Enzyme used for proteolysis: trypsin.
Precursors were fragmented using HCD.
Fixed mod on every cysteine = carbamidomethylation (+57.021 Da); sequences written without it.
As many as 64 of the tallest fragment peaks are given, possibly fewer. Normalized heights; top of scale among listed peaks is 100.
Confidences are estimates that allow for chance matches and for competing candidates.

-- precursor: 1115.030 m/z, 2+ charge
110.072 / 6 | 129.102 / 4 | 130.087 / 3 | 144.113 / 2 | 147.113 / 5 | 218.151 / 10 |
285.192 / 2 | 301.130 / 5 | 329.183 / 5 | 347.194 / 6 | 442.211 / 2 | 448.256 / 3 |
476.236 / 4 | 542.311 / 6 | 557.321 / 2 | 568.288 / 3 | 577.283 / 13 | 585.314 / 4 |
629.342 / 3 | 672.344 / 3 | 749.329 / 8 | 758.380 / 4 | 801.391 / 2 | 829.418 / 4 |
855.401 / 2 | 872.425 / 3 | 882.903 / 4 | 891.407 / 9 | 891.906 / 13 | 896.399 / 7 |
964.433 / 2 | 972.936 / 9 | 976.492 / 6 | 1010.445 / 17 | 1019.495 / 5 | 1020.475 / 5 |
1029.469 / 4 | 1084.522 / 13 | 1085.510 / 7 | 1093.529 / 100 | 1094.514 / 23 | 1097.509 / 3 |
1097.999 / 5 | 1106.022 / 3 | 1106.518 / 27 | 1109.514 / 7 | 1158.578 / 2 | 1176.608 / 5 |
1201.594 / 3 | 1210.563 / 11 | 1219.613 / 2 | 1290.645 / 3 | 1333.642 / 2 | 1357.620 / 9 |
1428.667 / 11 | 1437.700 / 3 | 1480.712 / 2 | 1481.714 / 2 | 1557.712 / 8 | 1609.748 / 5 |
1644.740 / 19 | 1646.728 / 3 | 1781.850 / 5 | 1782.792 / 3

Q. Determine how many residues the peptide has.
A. Length: 19 residues.

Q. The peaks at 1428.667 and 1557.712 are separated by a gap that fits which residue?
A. Spacing 129.045 -> glutamate (E), residue mass 129.043.

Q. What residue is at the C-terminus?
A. The residue is lysine (K).

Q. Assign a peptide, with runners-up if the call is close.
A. [Carbamyl]-KLYHSEAFTVNFGDTEEAK (almost certain)

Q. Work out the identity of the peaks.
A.
1106.518: p-NH3^2
1644.740: y(15)
1010.445: y(9)
577.283: y(5)
891.906: y(16)^2 M+1
1210.563: y(11)
1428.667: y(13)
218.151: y(2)
891.407: y(16)^2
972.936: y(17)^2
1357.620: y(12)
749.329: y(7)
1557.712: y(14)
1109.514: y(10)
896.399: y(8)
347.194: y(3)
110.072: immonium H
147.113: y(1)
1020.475: y(18)-H2O^2
301.130: internal YH
329.183: y(3)-H2O
1019.495: b(8)
585.314: b(4)
129.102: y(1)-H2O
476.236: y(4)
1029.469: y(18)^2
1106.022: p-H2O^2
872.425: b(7)
568.288: b(4)-NH3
1201.594: b(10)-H2O
448.256: b(3)
672.344: b(5)
130.087: y(1)-NH3
964.433: y(17)-NH3^2
1333.642: b(11)
285.192: b(2)
1219.613: b(10)
855.401: b(7)-NH3
1481.714: b(12) M+1
1480.712: b(12)
144.113: a(1)
801.391: b(6)
557.321: a(4)

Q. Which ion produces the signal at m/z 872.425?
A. The identity of the m/z 872.425 peak is b(7): the first 7 residues (KLYHSEA), charge 1+.

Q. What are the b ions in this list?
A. b2, b3, b4, b5, b6, b7, b8, b10, b11 and b12.

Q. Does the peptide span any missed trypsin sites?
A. It contains 1, located after K1.

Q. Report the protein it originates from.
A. Alpha-1-antitrypsin (SERPINA1, P01009), residues 160 to 178.